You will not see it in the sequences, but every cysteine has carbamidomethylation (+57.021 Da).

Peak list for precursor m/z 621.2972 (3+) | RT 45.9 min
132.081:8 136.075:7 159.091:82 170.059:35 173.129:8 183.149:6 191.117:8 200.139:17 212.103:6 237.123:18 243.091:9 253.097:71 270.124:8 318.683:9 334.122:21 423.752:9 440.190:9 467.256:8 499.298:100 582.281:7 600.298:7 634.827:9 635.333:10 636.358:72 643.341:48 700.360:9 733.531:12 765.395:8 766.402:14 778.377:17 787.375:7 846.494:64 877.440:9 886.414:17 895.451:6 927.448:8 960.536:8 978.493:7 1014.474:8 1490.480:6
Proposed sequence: WM(ox)ENPNNNPIHPNLR, firm, 99%
Mods: oxidation on M2; Formula: C80H120N26O24S; Calculated monoisotopic mass: 1860.8690 Da; Error: +0.4 ppm; Matched intensity: 59%; Bonds covered: 7 of 14; Source protein: Aminopeptidase N (ANPEP, P15144); Residues: 779-793
Interpreted peaks: 159.091 imm. W | 212.103 internal NP | 270.124 b2-CH4SO | 318.683 y5++ | 334.122 b2 | 423.752 y7++ | 440.190 internal NPNN | 499.298 y4 | 634.827 y11-NH3++ | 635.333 y11-NH3++ 13C | 636.358 y5 | 643.341 y11++ | 700.360 y12++ | 846.494 y7 | 960.536 y8

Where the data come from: Sample from Homo sapiens. Experimental condition: strain: HCA2-hTert; material: primary fibroblasts; genotype: ATG7 knockout; treatment: heavy SILAC labeling (13C6 Arg, 13C6 Lys); time: 6 days of labeling; medium: SILAC MEM with 15% dialyzed FBS; setting: confluent quiescent culture. The technique used to fragment the peptides was HCD.